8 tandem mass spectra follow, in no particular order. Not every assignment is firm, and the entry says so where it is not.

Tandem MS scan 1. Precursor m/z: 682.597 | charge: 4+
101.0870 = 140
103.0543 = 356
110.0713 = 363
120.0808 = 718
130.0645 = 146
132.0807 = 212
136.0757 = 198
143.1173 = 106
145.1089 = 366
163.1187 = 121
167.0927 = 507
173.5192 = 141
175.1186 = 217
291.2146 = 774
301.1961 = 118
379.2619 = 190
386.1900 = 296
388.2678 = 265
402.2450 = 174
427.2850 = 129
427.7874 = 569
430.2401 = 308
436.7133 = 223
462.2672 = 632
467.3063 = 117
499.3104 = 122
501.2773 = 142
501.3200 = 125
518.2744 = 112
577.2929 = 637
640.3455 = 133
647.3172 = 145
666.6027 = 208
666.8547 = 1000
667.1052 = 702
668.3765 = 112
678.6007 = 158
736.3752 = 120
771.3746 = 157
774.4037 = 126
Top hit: (itraq4)-MLEEIM(ox)K(itraq4)YEASILTH(cam)DSSIR
Assignment confidence: 40%
Alternatives: none in contention
Peak annotations: 577.2929 = y5, 462.2672 = y4, 145.1089 = tag ion, 110.0713 = imm. H, 386.1900 = y6++, 436.7133 = y7++, 175.1186 = y1, 666.6027 = p-CH4SO++++, 136.0757 = imm. Y, 771.3746 = y6, 647.3172 = b4, 736.3752 = b9++, 518.2744 = b3

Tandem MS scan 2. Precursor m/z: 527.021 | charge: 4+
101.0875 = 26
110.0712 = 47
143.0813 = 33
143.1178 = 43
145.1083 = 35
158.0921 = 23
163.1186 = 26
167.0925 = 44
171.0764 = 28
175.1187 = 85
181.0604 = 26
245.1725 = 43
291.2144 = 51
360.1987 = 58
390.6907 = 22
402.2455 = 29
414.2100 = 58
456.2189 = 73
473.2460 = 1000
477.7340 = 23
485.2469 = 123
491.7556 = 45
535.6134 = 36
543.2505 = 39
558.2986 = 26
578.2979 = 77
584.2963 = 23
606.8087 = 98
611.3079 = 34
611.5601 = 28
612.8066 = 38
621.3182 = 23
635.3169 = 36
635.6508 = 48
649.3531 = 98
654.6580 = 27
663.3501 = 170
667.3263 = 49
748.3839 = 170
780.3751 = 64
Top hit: (itraq4)-GP(ox)P(ox)GP(ox)P(ox)GK(itraq4)DGLP(ox)GHP(ox)GQR
Assignment confidence: 70%
Alternatives: none in contention
Peak annotations: 473.2460 = y4, 748.3839 = b13++, 663.3501 = b11++, 485.2469 = b4, 606.8087 = b10++, 175.1187 = y1, 578.2979 = b9++, 456.2189 = y4-NH3, 780.3751 = y7, 360.1987 = y3, 667.3263 = y6, 635.6508 = y17+++ isotope, 110.0712 = imm. H, 635.3169 = y17+++, 145.1083 = tag ion, 143.0813 = internal-P(ox)G-CO, 171.0764 = internal-P(ox)G, 558.2986 = internal-P(ox)GK(itraq4)D, 158.0921 = y1-NH3, 390.6907 = y7++

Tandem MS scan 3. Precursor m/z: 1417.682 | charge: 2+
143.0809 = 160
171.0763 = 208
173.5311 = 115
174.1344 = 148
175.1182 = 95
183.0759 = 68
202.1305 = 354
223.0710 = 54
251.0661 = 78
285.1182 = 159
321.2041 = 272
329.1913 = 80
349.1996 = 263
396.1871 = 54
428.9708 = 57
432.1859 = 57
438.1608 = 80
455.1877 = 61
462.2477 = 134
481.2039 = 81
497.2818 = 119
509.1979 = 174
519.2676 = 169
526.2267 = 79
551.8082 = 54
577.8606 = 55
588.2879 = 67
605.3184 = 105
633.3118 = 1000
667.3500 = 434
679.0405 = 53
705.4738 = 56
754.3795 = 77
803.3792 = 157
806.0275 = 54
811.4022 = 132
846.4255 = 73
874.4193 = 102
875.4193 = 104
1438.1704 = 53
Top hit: (itraq4)-GFP(ox)GNP(ox)GAP(ox)GSP(ox)GPAGQQGAIGSP(ox)GPAGPR
Assignment confidence: 35%
Alternatives: none in contention
Peak annotations: 633.3118 = b5, 667.3500 = y7, 202.1305 = b1, 321.2041 = a2, 349.1996 = b2, 171.0763 = internal-P(ox)G, 519.2676 = b4, 143.0809 = internal-P(ox)G-CO, 285.1182 = internal-P(ox)GN, 803.3792 = b7, 174.1344 = a1, 462.2477 = b3, 811.4022 = y9, 497.2818 = y5, 605.3184 = a5, 875.4193 = b8 isotope, 874.4193 = b8, 175.1182 = y1, 329.1913 = y3, 526.2267 = internal-P(ox)GNP(ox)GA, 754.3795 = y8, 846.4255 = a8, 455.1877 = internal-P(ox)GNP(ox)G, 432.1859 = internal-FP(ox)GN, 396.1871 = internal-P(ox)GPAG

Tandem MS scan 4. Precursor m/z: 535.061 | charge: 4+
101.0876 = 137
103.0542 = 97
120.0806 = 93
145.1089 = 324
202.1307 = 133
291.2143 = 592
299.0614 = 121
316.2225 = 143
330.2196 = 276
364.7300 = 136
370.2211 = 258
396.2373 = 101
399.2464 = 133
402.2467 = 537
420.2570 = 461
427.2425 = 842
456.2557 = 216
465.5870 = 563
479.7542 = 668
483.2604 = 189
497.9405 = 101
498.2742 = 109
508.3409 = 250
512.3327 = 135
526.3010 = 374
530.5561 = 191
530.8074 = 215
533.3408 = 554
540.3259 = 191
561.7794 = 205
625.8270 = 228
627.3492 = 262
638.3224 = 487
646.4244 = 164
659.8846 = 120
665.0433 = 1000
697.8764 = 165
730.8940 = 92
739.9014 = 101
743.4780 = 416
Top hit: (itraq4)-LK(itraq4)EC(cam)C(pam)EK(itraq4)PLLEK(itraq4)
Assignment confidence: 75%
Alternatives: none in contention
Peak annotations: 291.2143 = y1, 465.5870 = b7+++, 533.3408 = y3, 402.2467 = y2-H2O, 420.2570 = y2, 743.4780 = y5, 145.1089 = tag ion, 330.2196 = b3++, 627.3492 = y11+++, 508.3409 = y6++, 530.8074 = p-NH3++++, 561.7794 = b6++, 530.5561 = p-H2O++++, 697.8764 = b7++, 646.4244 = y4, 659.8846 = y8++, 498.2742 = b8+++ isotope, 497.9405 = b8+++, 739.9014 = y9++, 730.8940 = y9-H2O++

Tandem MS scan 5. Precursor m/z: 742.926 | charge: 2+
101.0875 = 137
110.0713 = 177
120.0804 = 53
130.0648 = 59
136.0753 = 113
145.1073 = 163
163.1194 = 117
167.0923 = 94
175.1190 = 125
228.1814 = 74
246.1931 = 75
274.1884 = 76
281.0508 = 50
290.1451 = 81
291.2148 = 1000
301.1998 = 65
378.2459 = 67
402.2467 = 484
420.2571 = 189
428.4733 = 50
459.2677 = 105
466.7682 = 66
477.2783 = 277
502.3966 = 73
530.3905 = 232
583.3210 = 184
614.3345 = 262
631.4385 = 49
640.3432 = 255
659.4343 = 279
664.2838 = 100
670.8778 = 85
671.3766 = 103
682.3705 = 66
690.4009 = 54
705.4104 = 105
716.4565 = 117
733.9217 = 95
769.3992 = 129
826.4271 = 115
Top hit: (itraq4)-IK(itraq4)EWYE(cam)K(itraq4)
Assignment confidence: 55%
Alternatives: (itraq4)-IK(itraq4)E(cam)WYEK(itraq4) (20%)
The doubt is over which residue is modified.
Peak annotations, taking the likeliest candidate: 291.2148 = y1, 402.2467 = internal-K(itraq4)E, 659.4343 = b3, 477.2783 = y2, 614.3345 = y6++, 640.3432 = y3, 530.3905 = b2, 826.4271 = y4, 136.0753 = imm. Y, 459.2677 = y2-H2O, 733.9217 = p-H2O++, 274.1884 = y1-NH3, 502.3966 = a2, 631.4385 = a3

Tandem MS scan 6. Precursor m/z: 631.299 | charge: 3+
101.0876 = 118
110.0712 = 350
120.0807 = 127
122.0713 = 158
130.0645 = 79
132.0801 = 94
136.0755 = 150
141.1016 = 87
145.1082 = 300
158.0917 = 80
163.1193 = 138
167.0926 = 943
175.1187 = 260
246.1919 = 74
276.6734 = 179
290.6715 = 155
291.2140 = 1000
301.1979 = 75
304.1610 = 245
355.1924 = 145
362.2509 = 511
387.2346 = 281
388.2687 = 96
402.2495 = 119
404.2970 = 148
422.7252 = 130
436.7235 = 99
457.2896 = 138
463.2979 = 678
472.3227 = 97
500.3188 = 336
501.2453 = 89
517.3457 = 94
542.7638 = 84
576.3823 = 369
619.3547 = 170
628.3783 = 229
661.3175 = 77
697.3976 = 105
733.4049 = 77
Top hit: (itraq4)-QLH(cam)EYETELEDER
Assignment confidence: 70%
Alternatives: none in contention
Peak annotations: 110.0712 = imm. H, 145.1082 = tag ion, 175.1187 = y1, 304.1610 = y2, 290.6715 = b3++, 136.0755 = imm. Y, 355.1924 = b4++, 436.7235 = b5++, 501.2453 = b6++, 542.7638 = b7-H2O++, 158.0917 = y1-NH3, 661.3175 = y5

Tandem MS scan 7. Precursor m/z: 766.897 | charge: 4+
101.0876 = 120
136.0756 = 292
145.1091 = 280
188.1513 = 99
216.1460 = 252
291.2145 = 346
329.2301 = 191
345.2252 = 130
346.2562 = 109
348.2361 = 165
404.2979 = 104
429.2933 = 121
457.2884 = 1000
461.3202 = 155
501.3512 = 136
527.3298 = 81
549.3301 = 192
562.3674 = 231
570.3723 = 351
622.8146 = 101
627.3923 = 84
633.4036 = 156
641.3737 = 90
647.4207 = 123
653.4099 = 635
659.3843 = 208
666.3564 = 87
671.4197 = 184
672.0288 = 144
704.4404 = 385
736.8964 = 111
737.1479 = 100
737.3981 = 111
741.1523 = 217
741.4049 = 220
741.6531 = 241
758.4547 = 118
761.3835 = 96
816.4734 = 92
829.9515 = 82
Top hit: (itraq4)-SLLSNVEGDNAVPM(ox)QHN(deam)NRPTQPLK(itraq4)
Assignment confidence: 35%
Alternatives: (itraq4)-SLLSNVEGDNAVP(ox)MQHN(deam)NRPTQPLK(itraq4) (15%); (itraq4)-SLLSNVEGDNAVPM(ox)QHNN(deam)RPTQPLK(itraq4) (10%); (itraq4)-SLLSNVEGDNAVPM(ox)QHNNRPTQPLK(itraq4) at M+1 (5%)
Peak annotations, taking the likeliest candidate: 291.2145 = y1, 145.1091 = tag ion, 659.3843 = b5, 549.3301 = y8++, 501.3512 = y3, 345.2252 = b2, 758.4547 = b6, 404.2979 = y2, 641.3737 = b5-H2O, 527.3298 = b4-H2O

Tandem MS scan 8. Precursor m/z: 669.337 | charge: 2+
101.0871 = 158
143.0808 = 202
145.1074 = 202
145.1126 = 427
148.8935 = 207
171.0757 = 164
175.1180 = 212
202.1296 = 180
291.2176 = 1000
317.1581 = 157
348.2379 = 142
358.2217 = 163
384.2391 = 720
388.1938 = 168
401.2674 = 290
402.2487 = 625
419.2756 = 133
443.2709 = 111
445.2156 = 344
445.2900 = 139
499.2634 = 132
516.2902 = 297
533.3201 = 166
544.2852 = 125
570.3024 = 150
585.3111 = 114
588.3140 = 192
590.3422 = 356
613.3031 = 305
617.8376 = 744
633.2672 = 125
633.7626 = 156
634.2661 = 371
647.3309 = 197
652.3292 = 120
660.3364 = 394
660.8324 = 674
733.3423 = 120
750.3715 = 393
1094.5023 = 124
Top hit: (itraq4)-VGTE(cam)C(cam)GNQK(itraq4)
Assignment confidence: 55%
Alternatives: none in contention
Peak annotations: 291.2176 = y1, 384.2391 = b3-H2O, 660.8324 = p-NH3++, 402.2487 = b3, 660.3364 = p-H2O++, 750.3715 = y5, 590.3422 = y4, 516.2902 = y3-NH3, 401.2674 = y2-H2O, 588.3140 = b4, 533.3201 = y3, 570.3024 = b4-H2O, 419.2756 = y2, 1094.5023 = y8, 733.3423 = y5-NH3

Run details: organism=Homo sapiens. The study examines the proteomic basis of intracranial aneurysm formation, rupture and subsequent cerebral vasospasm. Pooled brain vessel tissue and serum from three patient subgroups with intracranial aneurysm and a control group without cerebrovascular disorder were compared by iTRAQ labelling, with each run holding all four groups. The digestion used trypsin. These are HCD spectra acquired on LTQ Orbitrap.